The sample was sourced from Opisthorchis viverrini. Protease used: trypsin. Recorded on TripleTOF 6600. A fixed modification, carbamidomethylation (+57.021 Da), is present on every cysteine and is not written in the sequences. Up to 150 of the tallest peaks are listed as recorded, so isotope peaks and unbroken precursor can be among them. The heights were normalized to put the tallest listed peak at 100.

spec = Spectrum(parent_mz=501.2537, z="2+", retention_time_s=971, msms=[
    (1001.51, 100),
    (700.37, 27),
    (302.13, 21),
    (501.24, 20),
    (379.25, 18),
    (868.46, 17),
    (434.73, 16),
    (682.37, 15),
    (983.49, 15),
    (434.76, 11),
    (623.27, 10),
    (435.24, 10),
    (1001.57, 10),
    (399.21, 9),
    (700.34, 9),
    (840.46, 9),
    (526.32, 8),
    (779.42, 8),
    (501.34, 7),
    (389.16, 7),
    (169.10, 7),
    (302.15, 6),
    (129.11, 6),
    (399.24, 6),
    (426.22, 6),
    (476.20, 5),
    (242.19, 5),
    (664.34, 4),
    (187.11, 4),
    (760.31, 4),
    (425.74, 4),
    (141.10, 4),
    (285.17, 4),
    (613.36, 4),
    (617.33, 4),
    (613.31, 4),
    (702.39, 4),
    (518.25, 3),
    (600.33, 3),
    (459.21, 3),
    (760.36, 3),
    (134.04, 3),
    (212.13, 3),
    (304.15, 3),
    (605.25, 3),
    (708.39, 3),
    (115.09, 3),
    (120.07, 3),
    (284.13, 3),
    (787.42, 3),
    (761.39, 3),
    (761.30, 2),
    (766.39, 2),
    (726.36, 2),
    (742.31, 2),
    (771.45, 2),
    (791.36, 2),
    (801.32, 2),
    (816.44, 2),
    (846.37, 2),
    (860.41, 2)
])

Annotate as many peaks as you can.
134.04 y1 +D
302.13 y3 +PA
389.16 y4 +S
476.20 y5 +S
623.27 y6 +F
760.31 y7 +H
242.19 b2 +KL
379.25 b3 +H
526.32 b4 +F
613.36 b5 +S
700.37 b6 +S
399.21 b7^2 +P
868.46 b8 +A
434.73 b8^2
284.13 y3-H2O
605.25 y6-H2O
742.31 y7-H2O
682.37 b6-H2O
779.42 b7-H2O
425.74 b8-H2O^2
426.22 b8-NH3^2
840.46 a8
1001.51 p
141.10 int(PA-CO)
169.10 int(PA)

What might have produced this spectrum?
KLHFSSPAD
Confidence in the match: very strong, 99%

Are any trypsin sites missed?
Number missed: 1, directly after K1.

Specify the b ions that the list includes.
b2, b3, b4, b5, b6, b7 and b8.

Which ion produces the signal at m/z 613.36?
m/z 613.36: b5, the first 5 residues (KLHFS), charge 1+.